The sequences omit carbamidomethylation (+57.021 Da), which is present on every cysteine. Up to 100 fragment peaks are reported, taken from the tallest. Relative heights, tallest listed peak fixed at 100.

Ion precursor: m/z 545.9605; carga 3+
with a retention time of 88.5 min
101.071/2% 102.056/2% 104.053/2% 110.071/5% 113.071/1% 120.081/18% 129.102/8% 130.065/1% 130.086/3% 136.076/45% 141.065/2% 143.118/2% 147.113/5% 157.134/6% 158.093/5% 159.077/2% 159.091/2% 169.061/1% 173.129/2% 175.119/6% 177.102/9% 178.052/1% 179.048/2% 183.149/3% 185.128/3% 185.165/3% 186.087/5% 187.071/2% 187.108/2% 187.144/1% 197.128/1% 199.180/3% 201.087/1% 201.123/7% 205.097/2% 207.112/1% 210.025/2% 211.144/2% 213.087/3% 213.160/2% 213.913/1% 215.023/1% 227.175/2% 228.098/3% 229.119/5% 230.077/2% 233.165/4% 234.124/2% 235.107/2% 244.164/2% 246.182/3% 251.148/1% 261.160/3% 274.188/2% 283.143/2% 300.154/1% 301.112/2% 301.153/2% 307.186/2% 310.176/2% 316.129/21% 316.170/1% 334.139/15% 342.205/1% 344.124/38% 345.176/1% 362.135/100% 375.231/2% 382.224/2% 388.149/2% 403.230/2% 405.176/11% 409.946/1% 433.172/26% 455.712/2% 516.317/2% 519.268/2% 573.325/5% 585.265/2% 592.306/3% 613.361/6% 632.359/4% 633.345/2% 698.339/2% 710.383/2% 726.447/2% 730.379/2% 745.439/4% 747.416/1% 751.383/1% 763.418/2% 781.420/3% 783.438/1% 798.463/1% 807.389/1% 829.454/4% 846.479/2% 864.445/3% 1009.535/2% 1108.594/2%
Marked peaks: y(1) +R = 175.119, y(2) +V = 274.188, y(3) +E = 403.230, y(4) +L = 516.317, y(5) +P = 613.361, y(5)^2+ = 307.186, y(6) +L = 726.447, b(5) = 698.339, b(7)^2+ +PD = 455.712, y(1)-17 = 158.093, a(2) = 283.143, internal LEV = 342.205, imm E = 102.056, imm H = 110.071, imm F = 120.081, imm Y = 136.076
Top hit: YFHHLPDLPLEVR 99%
Calculated mass: 1634.8569 Da
Precursor error: +1.7 ppm
Explained intensity: 20%
Bonds covered: 7 of 12
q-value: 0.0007
Observed mass: 1634.860 Da

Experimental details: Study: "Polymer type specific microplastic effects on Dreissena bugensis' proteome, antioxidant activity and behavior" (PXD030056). organism=Dreissena rostriformis bugensis. Recorded for this sample: material: digestive gland. Proteins were digested with trypsin. These spectra were measured on Q Exactive HF-X.